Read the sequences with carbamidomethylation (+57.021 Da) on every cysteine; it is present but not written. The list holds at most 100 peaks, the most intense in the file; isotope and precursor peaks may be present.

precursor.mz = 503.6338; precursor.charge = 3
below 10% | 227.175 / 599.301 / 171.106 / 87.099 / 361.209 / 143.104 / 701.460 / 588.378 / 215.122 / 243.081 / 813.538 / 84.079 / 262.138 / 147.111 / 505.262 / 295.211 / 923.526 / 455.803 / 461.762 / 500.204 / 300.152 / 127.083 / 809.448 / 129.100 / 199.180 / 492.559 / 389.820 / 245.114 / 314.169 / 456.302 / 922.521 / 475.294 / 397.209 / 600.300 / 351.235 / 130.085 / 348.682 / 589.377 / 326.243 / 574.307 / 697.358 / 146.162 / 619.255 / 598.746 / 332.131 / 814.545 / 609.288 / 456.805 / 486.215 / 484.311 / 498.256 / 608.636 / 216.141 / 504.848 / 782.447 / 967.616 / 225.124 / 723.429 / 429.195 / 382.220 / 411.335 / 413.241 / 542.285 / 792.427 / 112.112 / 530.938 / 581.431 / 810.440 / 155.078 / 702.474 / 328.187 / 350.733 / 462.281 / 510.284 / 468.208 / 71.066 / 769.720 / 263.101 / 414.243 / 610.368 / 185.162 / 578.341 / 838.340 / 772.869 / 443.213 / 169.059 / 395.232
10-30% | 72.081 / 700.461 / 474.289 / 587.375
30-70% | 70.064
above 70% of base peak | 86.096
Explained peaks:
| m/z | ion |
|---|---|
| 147.11 | y1 +K |
| 262.14 | y2 +D |
| 361.21 | y3 +V |
| 474.29 | y4 +L |
| 587.38 | y5 +L |
| 700.46 | y6 +L |
| 350.73 | y6++ |
| 813.54 | y7 +L |
| 455.80 | y8++ +P |
| 967.62 | y9 +G |
| 484.31 | y9++ |
| 300.15 | b3 +VAE |
| 413.24 | b4 +L |
| 542.29 | b5 +E |
| 599.30 | b6 +G |
| 809.45 | b8 +PL |
| 922.52 | b9 +L |
| 130.09 | y1-NH3 |
| 245.11 | y2-NH3 |
| 395.23 | b4-H2O |
| 199.18 | internal LL-CO |
| 227.18 | internal LL |
| 314.17 | internal AEL |
| 326.24 | internal LLV |
| 328.19 | internal LVD |
| 397.21 | internal LEGP |
| 429.20 | internal ELEG |
| 443.21 | internal AELE |
| 70.06 | immonium P |
| 72.08 | immonium V |
| 84.08 | immonium K-NH3 |
| 86.10 | immonium L/I |
| 71.07 | immonium P 13C |
| 87.10 | immonium L/I 13C |
| 456.30 | y8++ 13C |
| 456.81 | y8++ 13C2 |
| 475.29 | y4 13C |
| 588.38 | y5 13C |
| 589.38 | y5 13C2 |
| 600.30 | b6 13C |
| 701.46 | y6 13C |
| 814.55 | y7 13C |
Peptide call: VAELEGPLLLLVDK
Match probability: 99%
Mass error: -4.4 ppm
Bond coverage: 11 of 13
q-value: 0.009
Organism: Pseudomonas taiwanensis
Precursor neutral mass: 1507.880 Da
Residues the ladder does not order: V1-E3

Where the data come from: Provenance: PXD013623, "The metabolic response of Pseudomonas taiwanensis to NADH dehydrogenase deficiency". Source organism: Pseudomonas taiwanensis. Conditions of this sample: strain: VLB120; material: cells. The protein sample was treated with trypsin for digestion. Which instrument? 6550 iFunnel Q-TOF LC/MS.